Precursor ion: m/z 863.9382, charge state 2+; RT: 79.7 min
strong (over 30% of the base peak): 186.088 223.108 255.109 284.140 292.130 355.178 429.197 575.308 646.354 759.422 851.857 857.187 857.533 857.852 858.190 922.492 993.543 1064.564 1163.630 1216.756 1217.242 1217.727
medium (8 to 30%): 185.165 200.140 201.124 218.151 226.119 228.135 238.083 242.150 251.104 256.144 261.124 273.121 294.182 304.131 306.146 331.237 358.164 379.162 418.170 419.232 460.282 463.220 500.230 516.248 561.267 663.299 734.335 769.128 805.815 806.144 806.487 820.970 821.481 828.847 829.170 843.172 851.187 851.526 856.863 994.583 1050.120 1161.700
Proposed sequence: NASYQVAAYLADEIAK
Certainty: 99%
Modifications: none | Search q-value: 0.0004 | Observed mass: 1725.862 Da | Order not shown by the fragments: N1-A2, L10-A11, A15-K16
Assignments:
mz,ion
218.151,y2
331.237,y3
460.282,y4
575.308,y5
759.422,y7
922.492,y8
993.543,y9
1064.564,y10
1163.630,y11
646.354,y12^2
186.088,b2
273.121,b3
663.299,b6
734.335,b7
200.140,y2-H2O
201.124,y2-NH3
255.109,b3-H2O
418.170,b4-H2O
242.150,internal-VAA
306.146,internal-AAY
358.164,internal-DEI
379.162,internal-SYQ
419.232,internal-AAYL
429.197,internal-LADE
463.220,internal-YLAD

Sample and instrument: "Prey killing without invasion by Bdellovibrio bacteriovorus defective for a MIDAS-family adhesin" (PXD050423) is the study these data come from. Sample conditions: organism: Escherichia coli prey with Bdellovibrio bacteriovorus predator; strain: B. bacteriovorus HD100 Δbd0875 on E. coli S17-1; material: empty bdelloplasts enriched by Percoll gradient; genotype: predator deletion of bd0875 (MIDAS adhesin). Proteins were subjected to digestion with trypsin. Fragment spectra were generated by HCD and measured on Q Exactive.